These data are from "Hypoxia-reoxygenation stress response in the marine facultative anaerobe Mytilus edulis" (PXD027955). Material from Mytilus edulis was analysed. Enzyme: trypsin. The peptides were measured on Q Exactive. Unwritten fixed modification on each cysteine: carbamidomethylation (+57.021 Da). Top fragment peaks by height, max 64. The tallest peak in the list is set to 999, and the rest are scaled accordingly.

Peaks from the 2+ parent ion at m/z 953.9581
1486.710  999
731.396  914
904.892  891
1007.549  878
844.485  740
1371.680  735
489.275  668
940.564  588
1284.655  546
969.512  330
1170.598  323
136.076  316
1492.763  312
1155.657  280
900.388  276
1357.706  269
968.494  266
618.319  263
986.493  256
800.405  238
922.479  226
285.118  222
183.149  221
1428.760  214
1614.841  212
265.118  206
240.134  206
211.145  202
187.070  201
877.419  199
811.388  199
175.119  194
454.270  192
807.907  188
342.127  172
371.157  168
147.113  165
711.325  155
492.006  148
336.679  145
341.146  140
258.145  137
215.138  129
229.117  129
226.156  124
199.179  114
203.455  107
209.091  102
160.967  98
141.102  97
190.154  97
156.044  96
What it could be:
#1 YEKDSNYYLLESVQR: 99%
Molecular formula: C85H127N21O29
Theoretical neutral mass: 1905.9109 Da
Mass error: -4.8 ppm
Intensity explained: 46%
Cleavages seen: 10 of 14
Protein match: glutamate dehydrogenase [NAD(P)(+)] (MEDL_31120, A0A8S3SAR2)
Protein positions: 456-470
Neutral mass: 1905.902 Da
Order taken from the database: Y1-E2, N6-Y7, S12-Q14
Peak identities: 175.12 y1, 489.28 y4, 618.32 y5, 731.40 y6, 844.49 y7, 1007.55 y8, 1284.66 y10, 1371.68 y11, 1486.71 y12, 807.91 y13++, 265.12 a2, 240.13 int. EK-H2O, 258.15 int. EK, 136.08 Y immonium